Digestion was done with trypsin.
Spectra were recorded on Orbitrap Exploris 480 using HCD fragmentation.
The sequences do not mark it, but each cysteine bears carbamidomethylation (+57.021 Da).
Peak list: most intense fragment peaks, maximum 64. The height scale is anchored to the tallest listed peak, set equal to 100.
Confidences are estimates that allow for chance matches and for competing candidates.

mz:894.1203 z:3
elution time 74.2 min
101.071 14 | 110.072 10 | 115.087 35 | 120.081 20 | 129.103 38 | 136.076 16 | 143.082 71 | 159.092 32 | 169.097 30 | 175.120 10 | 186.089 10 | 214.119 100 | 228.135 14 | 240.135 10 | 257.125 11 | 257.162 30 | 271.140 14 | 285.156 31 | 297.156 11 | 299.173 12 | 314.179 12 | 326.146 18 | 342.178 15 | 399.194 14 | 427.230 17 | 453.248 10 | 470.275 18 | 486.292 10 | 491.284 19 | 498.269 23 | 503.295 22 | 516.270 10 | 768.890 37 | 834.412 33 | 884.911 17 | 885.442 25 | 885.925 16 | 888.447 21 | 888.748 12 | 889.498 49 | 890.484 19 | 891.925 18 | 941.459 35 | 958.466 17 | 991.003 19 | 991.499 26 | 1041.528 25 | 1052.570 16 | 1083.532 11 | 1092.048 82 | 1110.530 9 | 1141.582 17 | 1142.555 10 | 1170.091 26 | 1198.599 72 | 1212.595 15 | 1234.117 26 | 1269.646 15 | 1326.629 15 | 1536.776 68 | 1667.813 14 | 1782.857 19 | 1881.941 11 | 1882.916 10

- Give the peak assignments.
  491.284 = y4, 889.498 = y8, 1052.570 = y9 +Y, 1212.595 = y10 +C, 1326.629 = y11 +N, 1536.776 = y13 +PL, 768.890 = y13^2, 1667.813 = y14 +M, 834.412 = y14^2, 1782.857 = y15 +D, 891.925 = y15^2, 941.459 = y16^2 +V, 991.003 = y17^2 +V, 1041.528 = y18^2 +T, 1092.048 = y19^2 +T, 1141.582 = y20^2 +V, 1170.091 = y21^2 +G, 1198.599 = y22^2 +G, 1234.117 = y23^2 +A, 1269.646 = y24^2 +A, 143.082 = b2 +AA, 214.119 = b3 +A, 285.156 = b4 +A, 342.178 = b5 +G, 399.194 = b6 +G, 498.269 = b7 +V, 129.103 = y1-H2O, 1083.532 = y19-NH3^2, 115.087 = a2, 257.162 = a4, 470.275 = a7, 888.447 = parent-NH3^3, 186.089 = int(AGG), 228.135 = int(LN), 257.125 = int(AAGG), 271.140 = int(AAAG), 136.076 = immonium Y, 991.499 = y17^2 iso1

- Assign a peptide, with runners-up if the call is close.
  AAAAGGVTTVVDMPLNCYPTTVSKEK - firm, 99%

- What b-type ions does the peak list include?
  b2, b3, b4, b5, b6 and b7.

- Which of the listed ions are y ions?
  y4, y8, y9, y10, y11, y13, y14, y15, y16, y17, y18, y19, y20, y21, y22, y23 and y24.